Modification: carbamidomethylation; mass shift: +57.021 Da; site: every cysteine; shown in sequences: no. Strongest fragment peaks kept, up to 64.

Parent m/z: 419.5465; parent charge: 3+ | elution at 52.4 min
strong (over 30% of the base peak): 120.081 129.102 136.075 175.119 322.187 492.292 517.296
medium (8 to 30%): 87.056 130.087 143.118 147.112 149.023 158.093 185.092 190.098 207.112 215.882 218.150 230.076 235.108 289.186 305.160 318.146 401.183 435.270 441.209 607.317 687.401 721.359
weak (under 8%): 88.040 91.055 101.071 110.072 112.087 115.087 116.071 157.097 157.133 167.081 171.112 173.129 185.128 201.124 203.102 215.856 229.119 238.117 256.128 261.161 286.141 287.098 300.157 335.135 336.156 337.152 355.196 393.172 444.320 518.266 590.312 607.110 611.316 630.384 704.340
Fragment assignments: 322.187 -> y2 | 136.075 -> imm Y | 492.292 -> y4 | 175.119 -> y1 | 120.081 -> imm F | 607.317 -> y5 | 235.108 -> b2 | 207.112 -> a2 | 185.092 -> int TT-H2O | 87.056 -> imm N | 143.118 -> int GI-CO | 305.160 -> y2-NH3 | 435.270 -> y3 | 318.146 -> b3-H2O | 721.359 -> y6 | 230.076 -> int ND | 158.093 -> y1-NH3 | 171.112 -> int GI | 704.340 -> y6-NH3 | 201.124 -> int TV | 88.040 -> imm D | 518.266 -> b5-H2O | 336.156 -> b3 | 203.102 -> int TT | 261.161 -> int IF | 287.098 -> int NDG | 286.141 -> int DGI | 173.129 -> int TV-CO | 112.087 -> imm R-NH3
Rank 1: YATTVNDGIFR (prob. 0.99)
Mods: none
Chemical formula: C56H85N15O18
Bond coverage: 8 of 10
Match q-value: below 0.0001
Protein match: Formate acetyltransferase (pfl, Q59934)
Stretches of unproven order: Y1-A2, T4-V5
Further peaks fit a co-eluting peptide: QGTTALGIVEAAK/3 at m/z 420.24, with 147.112 -> y1 | 218.150 -> y2 | 289.186 -> y3 | 517.296 -> y5 | 630.384 -> y6 | 687.401 -> y7

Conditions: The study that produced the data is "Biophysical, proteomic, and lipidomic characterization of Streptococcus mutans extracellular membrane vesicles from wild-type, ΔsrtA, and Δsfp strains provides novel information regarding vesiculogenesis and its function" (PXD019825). Sampled organism(s): Streptococcus mutans serotype C. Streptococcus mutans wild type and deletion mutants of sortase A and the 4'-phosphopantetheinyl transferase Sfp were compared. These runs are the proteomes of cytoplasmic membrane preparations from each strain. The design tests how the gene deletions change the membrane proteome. Sample conditions: material: cytoplasmic membrane; medium: Terleckyj defined medium; genotype: srtA deletion. Digestion of the proteins employed trypsin. Measured on Q Exactive HF.